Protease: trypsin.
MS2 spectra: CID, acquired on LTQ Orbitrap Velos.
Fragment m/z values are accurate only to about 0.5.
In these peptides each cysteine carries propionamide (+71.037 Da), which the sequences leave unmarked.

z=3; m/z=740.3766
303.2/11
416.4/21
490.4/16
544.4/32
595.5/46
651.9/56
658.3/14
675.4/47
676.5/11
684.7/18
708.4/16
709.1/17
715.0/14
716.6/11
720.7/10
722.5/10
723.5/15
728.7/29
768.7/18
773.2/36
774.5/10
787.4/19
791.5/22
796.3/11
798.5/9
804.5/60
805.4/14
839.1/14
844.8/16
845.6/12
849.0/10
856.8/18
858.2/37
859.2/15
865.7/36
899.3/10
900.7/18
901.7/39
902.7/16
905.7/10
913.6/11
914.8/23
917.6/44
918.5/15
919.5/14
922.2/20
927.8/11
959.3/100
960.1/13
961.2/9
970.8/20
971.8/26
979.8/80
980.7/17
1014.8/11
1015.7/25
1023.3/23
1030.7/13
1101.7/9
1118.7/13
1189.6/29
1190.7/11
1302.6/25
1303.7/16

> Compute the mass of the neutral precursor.
2218.108 Da, where the mass equals 3 times (m/z − 1.00728).

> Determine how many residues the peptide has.
It contains 19 residues.

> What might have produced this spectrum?
NFDLSDVQAQAILEMQLQR, very high

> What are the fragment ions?
303.2,y2
416.4,y3
490.4,b4
544.4,y4
595.5,b11++
651.9,b12++
675.4,y5
676.5,y5 iso1
708.4,b13++
715.0,y12++
773.2,b14++
791.5,b7
804.5,y6
805.4,y6 iso1
865.7,y15++
917.6,y7
918.5,y7 iso1
922.2,y16++
959.3,b17++
979.8,y17++
1023.3,b18++
1030.7,y8
1101.7,y9
1118.7,b10
1189.6,b11
1190.7,b11 iso1

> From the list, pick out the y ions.
y2, y3, y4, y5, y6, y7, y8, y9, y12, y15, y16 and y17.

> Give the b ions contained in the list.
b4, b7, b10, b11, b12, b13, b14, b17 and b18.

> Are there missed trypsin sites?
There are none.

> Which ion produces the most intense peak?
It is b17++ at m/z 959.3: the first 17 residues (NFDLSDVQAQAILEMQL), charge 2+.